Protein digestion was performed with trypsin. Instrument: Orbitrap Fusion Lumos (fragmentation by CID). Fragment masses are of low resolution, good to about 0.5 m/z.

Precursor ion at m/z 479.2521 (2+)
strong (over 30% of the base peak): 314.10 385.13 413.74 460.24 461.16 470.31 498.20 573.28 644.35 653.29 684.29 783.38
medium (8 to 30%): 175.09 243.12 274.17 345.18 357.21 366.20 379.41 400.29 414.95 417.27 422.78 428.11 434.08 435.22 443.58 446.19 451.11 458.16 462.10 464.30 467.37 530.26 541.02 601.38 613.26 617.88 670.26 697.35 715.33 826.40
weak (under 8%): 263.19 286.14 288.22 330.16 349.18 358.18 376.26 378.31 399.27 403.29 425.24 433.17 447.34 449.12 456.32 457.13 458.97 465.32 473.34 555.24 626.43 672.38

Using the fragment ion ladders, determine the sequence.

In neutral form, the 2+ precursor at m/z 479.2521 has a mass of 956.490 Da.

Stepping through the y ions from the C-terminus, beginning from water plus a proton (19.018):
y1 175.09: +156.07 = R
y2 274.17: +99.08 = V
y3 345.18: +71.01 = A
y4 460.24: +115.06 = D
y5 573.28: +113.04 = L/I
y6 644.35: +71.07 = A
y7 715.33: +70.98 = A
Final y -> MH+: 242.17 = a gap consistent with E + L/I, or N + Q

b series, read from the N-terminus, beginning at a proton (1.007):
b2 243.12: +242.11 = a gap consistent with E + L/I, or N + Q
b3 314.10: +70.98 = A
b4 385.13: +71.03 = A
b5 498.20: +113.07 = L/I
b6 613.26: +115.06 = D
b7 684.29: +71.03 = A
b8 783.38: +99.09 = V
Gap between the last b ion and the whole peptide (MH+, less water): 156.11 = R

Sequence with mass gaps: [242.11 Da]AALDAVR. L is written for L/I.

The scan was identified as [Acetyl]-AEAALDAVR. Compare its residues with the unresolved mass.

242.11 = [Acetyl]-AE (calculated 242.090)
Its calculated mass is 956.493 Da, and the precursor gives 956.490.

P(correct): 0.99
Fragment ions: 175.09 -> y1, 243.12 -> b2, 274.17 -> y2, 286.14 -> a3, 314.10 -> b3, 345.18 -> y3, 385.13 -> b4, 422.78 -> y8(2+), 460.24 -> y4, 470.31 -> precursor-18(2+), 498.20 -> b5, 555.24 -> y5-18, 573.28 -> y5, 613.26 -> b6, 626.43 -> y6-18, 644.35 -> y6, 684.29 -> b7, 697.35 -> y7-18, 715.33 -> y7, 783.38 -> b8, 826.40 -> y8-18